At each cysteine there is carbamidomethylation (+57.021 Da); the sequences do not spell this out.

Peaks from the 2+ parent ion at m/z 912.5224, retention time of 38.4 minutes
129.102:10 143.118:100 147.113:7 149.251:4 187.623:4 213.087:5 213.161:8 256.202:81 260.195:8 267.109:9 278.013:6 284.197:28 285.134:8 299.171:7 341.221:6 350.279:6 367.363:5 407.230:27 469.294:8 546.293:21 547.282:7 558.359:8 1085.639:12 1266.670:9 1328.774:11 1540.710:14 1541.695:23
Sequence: IVFHEITQNAILNALK [highly likely, 90%]
Calculated monoisotopic mass: 1823.0305 Da
Share of listed intensity explained: 14%
Bonds covered: 5 of 15
From protein: DNA topoisomerase 1 (topA, P55991)
Taxon: Helicobacter pylori
Observed mass: 1823.030 Da
Order taken from the database: I1-V2, F3-I6, T7-I11, L12-A14
Explained peaks: y1 at 147.113, y2 at 260.195, y5 at 558.359, y10 at 1085.639, b2 at 213.161, b11 at 1266.670, y1-H2O at 129.102

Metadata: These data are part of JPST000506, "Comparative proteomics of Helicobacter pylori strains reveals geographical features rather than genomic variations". Proteolysis: trypsin.